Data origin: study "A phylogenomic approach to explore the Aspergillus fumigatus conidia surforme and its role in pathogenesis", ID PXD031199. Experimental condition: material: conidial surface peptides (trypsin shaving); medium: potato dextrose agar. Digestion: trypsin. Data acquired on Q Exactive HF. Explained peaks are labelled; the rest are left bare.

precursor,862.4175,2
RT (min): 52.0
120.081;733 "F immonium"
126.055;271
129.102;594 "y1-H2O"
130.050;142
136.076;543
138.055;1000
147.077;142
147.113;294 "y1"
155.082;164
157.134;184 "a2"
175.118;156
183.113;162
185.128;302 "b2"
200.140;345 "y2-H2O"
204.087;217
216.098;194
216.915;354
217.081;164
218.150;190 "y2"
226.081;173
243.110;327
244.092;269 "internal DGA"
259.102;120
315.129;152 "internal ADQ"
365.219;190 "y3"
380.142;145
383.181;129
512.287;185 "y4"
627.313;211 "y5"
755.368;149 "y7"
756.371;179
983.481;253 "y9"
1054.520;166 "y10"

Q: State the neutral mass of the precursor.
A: 1722.820 Da = 2 × (m/z − 1.00728).

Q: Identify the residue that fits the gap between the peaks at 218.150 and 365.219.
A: Observed difference: 147.069. Matching residue: phenylalanine (F). Residue mass: 147.068.

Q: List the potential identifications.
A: IADQNQALDGADFFAK
Conf.: 0.99

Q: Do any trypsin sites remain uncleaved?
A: No missed sites.

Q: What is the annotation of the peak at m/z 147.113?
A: Peak m/z 147.113 -> y1: the last residue (K), charge 1+.

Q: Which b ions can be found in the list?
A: b2.

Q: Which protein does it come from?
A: Protein transport protein sec31 (sec31, Q4X0M4, Aspergillus fumigatus), residues 341 to 356; it is shared, with other genes numbering 3.